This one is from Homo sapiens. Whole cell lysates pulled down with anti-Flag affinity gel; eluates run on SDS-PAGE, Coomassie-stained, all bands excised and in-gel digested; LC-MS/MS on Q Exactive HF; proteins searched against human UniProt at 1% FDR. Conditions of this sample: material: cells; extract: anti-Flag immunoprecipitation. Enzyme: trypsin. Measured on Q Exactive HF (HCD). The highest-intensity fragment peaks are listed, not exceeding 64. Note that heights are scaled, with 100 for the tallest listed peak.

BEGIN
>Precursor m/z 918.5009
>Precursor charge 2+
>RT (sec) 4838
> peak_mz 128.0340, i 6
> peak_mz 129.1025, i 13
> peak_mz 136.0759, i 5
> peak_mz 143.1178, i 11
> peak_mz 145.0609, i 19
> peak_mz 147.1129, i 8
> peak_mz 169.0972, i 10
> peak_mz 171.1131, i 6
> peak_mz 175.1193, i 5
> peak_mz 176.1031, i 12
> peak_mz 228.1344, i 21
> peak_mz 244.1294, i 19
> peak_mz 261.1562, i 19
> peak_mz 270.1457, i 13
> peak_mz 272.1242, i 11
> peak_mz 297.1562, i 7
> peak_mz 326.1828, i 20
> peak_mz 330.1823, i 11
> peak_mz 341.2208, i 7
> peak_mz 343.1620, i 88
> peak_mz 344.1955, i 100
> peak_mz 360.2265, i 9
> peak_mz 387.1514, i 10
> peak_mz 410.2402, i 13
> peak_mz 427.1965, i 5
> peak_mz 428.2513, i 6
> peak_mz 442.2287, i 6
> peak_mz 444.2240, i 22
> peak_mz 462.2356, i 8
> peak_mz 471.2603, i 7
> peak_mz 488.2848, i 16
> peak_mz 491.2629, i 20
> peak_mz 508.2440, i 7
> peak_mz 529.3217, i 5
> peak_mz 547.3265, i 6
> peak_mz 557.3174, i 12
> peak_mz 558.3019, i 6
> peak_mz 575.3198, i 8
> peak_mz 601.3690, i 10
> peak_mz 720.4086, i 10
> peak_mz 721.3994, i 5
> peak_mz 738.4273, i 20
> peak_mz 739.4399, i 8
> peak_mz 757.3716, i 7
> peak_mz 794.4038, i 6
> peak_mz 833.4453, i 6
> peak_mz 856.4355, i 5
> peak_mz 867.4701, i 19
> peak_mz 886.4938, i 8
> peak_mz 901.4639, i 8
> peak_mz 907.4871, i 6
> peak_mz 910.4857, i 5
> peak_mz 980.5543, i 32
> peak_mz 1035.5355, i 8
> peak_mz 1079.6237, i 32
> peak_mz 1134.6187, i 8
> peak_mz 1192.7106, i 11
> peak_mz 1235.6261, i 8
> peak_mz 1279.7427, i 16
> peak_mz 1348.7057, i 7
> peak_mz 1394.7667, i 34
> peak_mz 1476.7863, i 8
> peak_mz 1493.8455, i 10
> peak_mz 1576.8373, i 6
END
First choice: (cam)-GLDVDSLVIEHIQVNK
Assignment confidence: 50%
Other candidates: GLD(cam)VDSLVIEHIQVNK - 35%
Same sequence; the site is what is uncertain.
Species: Homo sapiens | Observed mass: 1834.987 Da
Labelled peaks for the leading candidate:
b3	343.1620
y12	1394.7667
y8	980.5543
y9	1079.6237
b2	228.1344
y6	738.4273
y7	867.4701
y2	261.1562
y2-NH3	244.1294
y11	1279.7427
y4	488.2848
y1-H2O	129.1025
y10	1192.7106
y5	601.3690
y13	1493.8455
y3	360.2265
b11	1235.6261
y1	147.1129
b13	1476.7863
IQV internal	341.2208
b7	757.3716
b12	1348.7057
y4-NH3	471.2603
b4	442.2287
b8	856.4355
y6-NH3	721.3994